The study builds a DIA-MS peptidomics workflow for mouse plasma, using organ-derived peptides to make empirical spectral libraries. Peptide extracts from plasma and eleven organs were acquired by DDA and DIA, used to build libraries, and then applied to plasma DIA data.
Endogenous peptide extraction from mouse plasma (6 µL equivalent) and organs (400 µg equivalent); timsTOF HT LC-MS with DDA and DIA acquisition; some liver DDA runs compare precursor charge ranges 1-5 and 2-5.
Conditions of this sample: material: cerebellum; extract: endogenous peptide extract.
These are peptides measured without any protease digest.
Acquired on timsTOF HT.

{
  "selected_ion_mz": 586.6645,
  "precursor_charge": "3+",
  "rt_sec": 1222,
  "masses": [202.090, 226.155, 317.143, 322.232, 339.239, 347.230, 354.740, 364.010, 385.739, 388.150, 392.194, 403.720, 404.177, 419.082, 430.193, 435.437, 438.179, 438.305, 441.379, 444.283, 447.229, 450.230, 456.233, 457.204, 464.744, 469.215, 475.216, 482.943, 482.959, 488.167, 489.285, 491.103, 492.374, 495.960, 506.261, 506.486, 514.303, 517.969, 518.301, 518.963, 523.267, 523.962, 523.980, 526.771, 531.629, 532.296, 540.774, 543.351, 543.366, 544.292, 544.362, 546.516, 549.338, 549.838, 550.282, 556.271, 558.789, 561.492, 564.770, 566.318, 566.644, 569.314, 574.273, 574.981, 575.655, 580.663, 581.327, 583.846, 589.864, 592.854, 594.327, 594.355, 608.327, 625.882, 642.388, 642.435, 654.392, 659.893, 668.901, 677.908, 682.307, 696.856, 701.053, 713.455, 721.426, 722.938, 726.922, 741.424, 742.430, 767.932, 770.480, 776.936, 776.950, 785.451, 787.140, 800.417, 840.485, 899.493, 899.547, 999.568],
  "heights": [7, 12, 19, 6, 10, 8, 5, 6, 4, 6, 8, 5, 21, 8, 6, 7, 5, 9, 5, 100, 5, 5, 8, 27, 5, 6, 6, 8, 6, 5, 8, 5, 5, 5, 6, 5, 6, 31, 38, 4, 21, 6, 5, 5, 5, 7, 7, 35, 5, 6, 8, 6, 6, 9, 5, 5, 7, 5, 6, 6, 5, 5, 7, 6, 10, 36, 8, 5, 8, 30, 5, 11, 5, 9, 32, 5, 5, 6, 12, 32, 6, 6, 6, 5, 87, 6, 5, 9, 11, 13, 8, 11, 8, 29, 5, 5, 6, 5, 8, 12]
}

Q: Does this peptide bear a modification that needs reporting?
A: No reportable modification.

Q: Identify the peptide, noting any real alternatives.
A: STQSAVSKAGAGAVVPKLS, secure

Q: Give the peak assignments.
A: 347.230 is y3 | 444.283 is y4 | 543.351 is y5 | 713.455 is y7 | 770.480 is y8 | 385.739 is y8²⁺ | 549.338 is y12²⁺ | 592.854 is y13²⁺ | 642.388 is y14²⁺ | 677.908 is y15²⁺ | 721.426 is y16²⁺ | 785.451 is y17²⁺ | 317.143 is b3 | 404.177 is b4 | 475.216 is b5 | 523.267 is b12²⁺ | 558.789 is b13²⁺ | 608.327 is b14²⁺ | 583.846 is y13-H2O²⁺ | 668.901 is y15-H2O²⁺ | 776.936 is y17-NH3²⁺ | 457.204 is b5-H2O | 556.271 is b6-H2O | 450.230 is b10-H2O²⁺ | 580.663 is prec-H2O³⁺ | 226.155 is internal PK | 339.239 is internal PKL | 438.305 is internal VPKL